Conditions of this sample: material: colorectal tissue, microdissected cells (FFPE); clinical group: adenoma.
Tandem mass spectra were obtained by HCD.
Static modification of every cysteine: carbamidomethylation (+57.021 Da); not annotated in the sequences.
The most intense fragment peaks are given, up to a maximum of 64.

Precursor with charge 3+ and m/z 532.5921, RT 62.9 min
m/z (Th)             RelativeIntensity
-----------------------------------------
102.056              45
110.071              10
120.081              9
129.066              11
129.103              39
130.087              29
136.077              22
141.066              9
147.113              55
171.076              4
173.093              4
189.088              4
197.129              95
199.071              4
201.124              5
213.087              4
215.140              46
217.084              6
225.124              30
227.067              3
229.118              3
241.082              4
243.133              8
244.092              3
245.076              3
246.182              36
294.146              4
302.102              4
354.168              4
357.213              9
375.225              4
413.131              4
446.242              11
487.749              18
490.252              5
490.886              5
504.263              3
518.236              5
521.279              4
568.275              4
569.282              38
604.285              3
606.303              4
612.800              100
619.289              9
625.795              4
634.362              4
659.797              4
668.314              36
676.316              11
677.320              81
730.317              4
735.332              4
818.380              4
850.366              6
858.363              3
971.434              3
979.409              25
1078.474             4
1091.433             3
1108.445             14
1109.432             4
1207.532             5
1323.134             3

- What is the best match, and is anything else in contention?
  ELESYRAQEDEVK 99%

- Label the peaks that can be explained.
  612.80 -> y10++; 677.32 -> y11++; 147.11 -> y1; 215.14 -> a2; 102.06 -> a1; 129.10 -> y1-H2O; 569.28 -> y9++; 668.31 -> y11-H2O++; 246.18 -> y2; 225.12 -> b2-H2O; 130.09 -> y1-NH3; 136.08 -> immonium Y; 487.75 -> y8++; 619.29 -> y5; 357.21 -> y3-H2O; 243.13 -> b2; 217.08 -> int. ES; 490.25 -> y4; 201.12 -> int. EV-CO; 199.07 -> int. ES-H2O; 730.32 -> y6-NH3; 818.38 -> y7; 354.17 -> b3-H2O; 375.23 -> y3; 189.09 -> int. ES-CO; 245.08 -> int. ED; 229.12 -> int. EV; 227.07 -> int. ED-H2O; 604.29 -> y10-NH3++